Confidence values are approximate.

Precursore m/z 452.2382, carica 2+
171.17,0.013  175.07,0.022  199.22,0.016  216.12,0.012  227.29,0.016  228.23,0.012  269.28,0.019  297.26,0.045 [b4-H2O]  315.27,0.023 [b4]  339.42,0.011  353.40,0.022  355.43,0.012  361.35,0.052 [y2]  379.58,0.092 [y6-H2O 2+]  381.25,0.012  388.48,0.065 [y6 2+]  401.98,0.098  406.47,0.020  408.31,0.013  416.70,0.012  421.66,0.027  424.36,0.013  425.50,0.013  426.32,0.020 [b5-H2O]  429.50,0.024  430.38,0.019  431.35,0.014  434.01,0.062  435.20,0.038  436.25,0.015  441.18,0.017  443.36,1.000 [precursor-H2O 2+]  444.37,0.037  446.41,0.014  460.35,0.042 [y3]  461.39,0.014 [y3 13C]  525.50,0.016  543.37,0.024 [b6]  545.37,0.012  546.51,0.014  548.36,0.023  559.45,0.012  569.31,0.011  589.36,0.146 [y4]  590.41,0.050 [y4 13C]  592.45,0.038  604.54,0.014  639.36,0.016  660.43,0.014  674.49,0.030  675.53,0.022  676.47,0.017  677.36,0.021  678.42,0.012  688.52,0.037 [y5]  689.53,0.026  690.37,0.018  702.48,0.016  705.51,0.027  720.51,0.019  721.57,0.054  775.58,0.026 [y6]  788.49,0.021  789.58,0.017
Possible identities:
#1 AGSVEVWR, secure
Formula: C40H62N12O12 | Error: +0.9 ppm | Intensity explained: 60% | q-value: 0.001

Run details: The study's record names Bathymodiolus thermophilus and Bathymodiolus azoricus. Sample details: material: gill tissue. Digestion enzyme: trypsin. Fragment tolerance: 0.5 m/z.